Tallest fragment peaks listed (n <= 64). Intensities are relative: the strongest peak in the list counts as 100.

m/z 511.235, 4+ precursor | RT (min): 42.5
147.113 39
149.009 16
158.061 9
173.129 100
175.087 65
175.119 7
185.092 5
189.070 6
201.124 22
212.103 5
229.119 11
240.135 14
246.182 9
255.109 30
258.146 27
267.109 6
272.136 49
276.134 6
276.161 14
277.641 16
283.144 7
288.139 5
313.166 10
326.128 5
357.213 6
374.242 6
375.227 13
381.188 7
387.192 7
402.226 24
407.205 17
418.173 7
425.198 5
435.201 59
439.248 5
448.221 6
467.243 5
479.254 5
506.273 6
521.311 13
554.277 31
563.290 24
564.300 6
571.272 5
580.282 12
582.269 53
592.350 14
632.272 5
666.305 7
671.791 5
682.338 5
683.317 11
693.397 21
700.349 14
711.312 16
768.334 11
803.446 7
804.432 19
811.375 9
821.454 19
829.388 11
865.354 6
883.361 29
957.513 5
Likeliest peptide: DRYFEGDW[Oxidation]KEHGMVEK
Certainty: secure
Modifications: oxidation on W8
Elemental formula: C90H128N24O29S
Matched intensity: 58%
From protein: Hydrazine synthase subunit alpha (kuste2861, Q1Q0T2)
Protein positions: 174-189
Order not fixed by the main ion series: D1-R2, W8-K9
Identified fragments: 147.11 -> y1, 276.16 -> y2, 375.23 -> y3, 506.27 -> y4, 563.29 -> y5, 700.35 -> y6, 829.39 -> y7, 580.28 -> y9^2, 387.19 -> y9^3, 666.31 -> y11^2, 272.14 -> b2, 435.20 -> b3, 582.27 -> b4, 711.31 -> b5, 768.33 -> b6, 883.36 -> b7, 671.79 -> b10^2, 258.15 -> y2-18, 357.21 -> y3-18, 682.34 -> y6-18, 683.32 -> y6-17, 811.38 -> y7-18, 571.27 -> y9-18^2, 255.11 -> b2-17, 418.17 -> b3-17, 865.35 -> b7-18, 407.21 -> a3, 554.28 -> a4, 189.07 -> internal GM, 201.12 -> internal VE-28, 229.12 -> internal VE, 267.11 -> internal EH, 288.14 -> internal GMV, 326.13 -> internal HGM, 425.20 -> internal HGMV, 467.24 -> internal RYF

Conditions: Species in the dataset: Candidatus Kuenenia stuttgartensis and Candidatus Brocadia sapporoensis. The sample: material: enrichment culture biomass. Enzyme: trypsin. For these measurements the instrument was Q Exactive and fragmentation was done by HCD.